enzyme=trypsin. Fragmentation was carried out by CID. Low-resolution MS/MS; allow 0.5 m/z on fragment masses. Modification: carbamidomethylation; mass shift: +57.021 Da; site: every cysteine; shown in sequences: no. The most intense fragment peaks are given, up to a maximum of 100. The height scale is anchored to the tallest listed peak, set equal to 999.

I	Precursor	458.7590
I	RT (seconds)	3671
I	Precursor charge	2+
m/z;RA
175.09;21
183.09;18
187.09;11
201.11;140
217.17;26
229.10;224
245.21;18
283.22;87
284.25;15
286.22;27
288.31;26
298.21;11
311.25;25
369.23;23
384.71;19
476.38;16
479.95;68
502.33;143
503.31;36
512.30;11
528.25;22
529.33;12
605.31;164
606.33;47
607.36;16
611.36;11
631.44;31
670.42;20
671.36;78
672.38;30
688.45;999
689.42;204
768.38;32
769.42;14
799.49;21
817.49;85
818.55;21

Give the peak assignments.
y1 +R = 175.09 | y2 +I = 288.31 | y4 +LT = 502.33 | y5 +E = 631.44 | y6 +G = 688.45 | y7 +E = 817.49 | b2 +VE = 229.10 | b3 +G = 286.22 | b5 +EL = 528.25 | y6-H2O = 670.42 | y6-NH3 = 671.36 | y7-H2O = 799.49 | b6-H2O = 611.36 | a2 = 201.11 | y4 isotope = 503.31 | y6-NH3 isotope = 672.38 | y6 isotope = 689.42 | y7 isotope = 818.55

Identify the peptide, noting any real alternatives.
* VEGELTIR 0.99

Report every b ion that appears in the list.
b2, b3 and b5.

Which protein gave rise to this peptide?
Putative exported protein (Bd3088, Q6MIR2, Bdellovibrio bacteriovorus), residues 118 to 125.

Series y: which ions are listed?
y1, y2, y4, y5, y6 and y7.

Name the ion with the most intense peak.
The peak at m/z 688.45 is y6: the last 6 residues (GELTIR), charge 1+.